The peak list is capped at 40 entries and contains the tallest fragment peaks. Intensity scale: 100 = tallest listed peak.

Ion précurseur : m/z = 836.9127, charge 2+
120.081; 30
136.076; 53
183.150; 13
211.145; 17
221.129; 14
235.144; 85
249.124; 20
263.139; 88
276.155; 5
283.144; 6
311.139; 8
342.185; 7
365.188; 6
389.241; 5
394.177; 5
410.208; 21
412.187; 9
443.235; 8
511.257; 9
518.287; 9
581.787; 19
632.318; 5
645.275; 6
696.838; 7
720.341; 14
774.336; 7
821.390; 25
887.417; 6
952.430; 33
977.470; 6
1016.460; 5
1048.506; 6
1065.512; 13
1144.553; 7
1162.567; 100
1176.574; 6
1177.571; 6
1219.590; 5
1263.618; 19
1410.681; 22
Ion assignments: 276.155 is y2, 389.241 is y3, 518.287 is y4, 720.341 is y6, 821.390 is y7, 952.430 is y8, 1065.512 is y9, 1162.567 is y10, 581.787 is y10^2+, 1263.618 is y11, 632.318 is y11^2+, 1410.681 is y12, 263.139 is b2, 410.208 is b3, 511.257 is b4, 1144.553 is y10-H2O, 696.838 is y12-H2O^2+, 235.144 is a2, 183.150 is internal PL-CO, 211.145 is internal PL, 221.129 is internal FT-CO, 249.124 is internal FT, 283.144 is internal YF-CO, 311.139 is internal YF, 342.185 is internal PLM, 394.177 is internal YFT-H2O, 412.187 is internal YFT, 443.235 is internal TPLM, 120.081 is immonium F, 136.076 is immonium Y
Candidate: VYFTPLMTSDELEK
Confidence: firm
Lower-ranked matches: n/a
Matched intensity: 92% | Cleavages seen: 10 of 13 | Neutral mass: 1671.811 Da

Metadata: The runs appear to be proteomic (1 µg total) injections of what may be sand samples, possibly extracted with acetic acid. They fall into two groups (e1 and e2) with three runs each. The sample was digested using trypsin. How were the ions fragmented? By HCD.